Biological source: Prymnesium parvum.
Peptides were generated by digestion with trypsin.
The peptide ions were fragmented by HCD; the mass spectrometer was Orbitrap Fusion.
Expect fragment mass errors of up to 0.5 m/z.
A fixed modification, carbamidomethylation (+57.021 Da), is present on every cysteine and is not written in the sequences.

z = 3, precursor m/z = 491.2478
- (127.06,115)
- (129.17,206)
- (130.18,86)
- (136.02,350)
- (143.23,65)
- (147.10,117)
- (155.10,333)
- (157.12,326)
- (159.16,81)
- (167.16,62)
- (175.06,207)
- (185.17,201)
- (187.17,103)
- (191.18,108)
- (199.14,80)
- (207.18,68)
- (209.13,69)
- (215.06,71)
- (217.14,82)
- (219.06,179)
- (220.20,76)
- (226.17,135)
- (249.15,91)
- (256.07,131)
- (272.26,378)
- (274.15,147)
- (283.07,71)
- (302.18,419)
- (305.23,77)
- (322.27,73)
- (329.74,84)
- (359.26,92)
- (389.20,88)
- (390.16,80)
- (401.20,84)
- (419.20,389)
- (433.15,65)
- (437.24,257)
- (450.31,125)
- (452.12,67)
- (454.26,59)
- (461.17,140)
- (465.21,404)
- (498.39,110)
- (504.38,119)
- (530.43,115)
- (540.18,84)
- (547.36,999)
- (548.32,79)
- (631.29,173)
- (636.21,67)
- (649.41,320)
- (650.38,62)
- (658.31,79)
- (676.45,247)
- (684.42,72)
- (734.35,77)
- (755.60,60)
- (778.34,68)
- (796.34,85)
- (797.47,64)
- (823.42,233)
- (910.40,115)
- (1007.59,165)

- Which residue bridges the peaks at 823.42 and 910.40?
  The match is serine (S): gap 86.98, residue mass 87.03.

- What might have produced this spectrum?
  PGFYPSFEPFRK (fairly confident, 90%); EAAAARRAAGGGEER (doubtful, 5%)
The fragments do not clearly separate these candidates.

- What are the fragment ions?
  127.06 (a2+) | 129.17 (y1-H2O+) | 136.02 (imm Y) | 147.10 (y1+) | 155.10 (b2+) | 274.15 (a3+ or y4++) | 302.18 (b3+) | 437.24 (a4+) | 450.31 (y3+) | 454.26 (b8-H2O++) | 465.21 (b4+) | 504.38 (y8++) | 530.43 (y4-NH3+) | 547.36 (y4+) | 548.32 (y4+ isotope) | 631.29 (b6-H2O+) | 649.41 (b6+) | 658.31 (y5-H2O+) | 676.45 (y5+) | 778.34 (b7-H2O+) | 796.34 (b7+) | 823.42 (y6+) | 910.40 (y7+) | 1007.59 (y8+)

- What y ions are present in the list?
  y1, y3, y4, y5, y6, y7 and y8.

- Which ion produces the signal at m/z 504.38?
  Peak at m/z 504.38, assigned y8++: the last 8 residues (PSFEPFRK), charge 2+.

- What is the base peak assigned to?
  Assignment for m/z 547.36: y4+, i.e. the last 4 residues (PFRK), charge 1+.

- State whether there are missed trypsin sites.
  1 left uncut: after R11.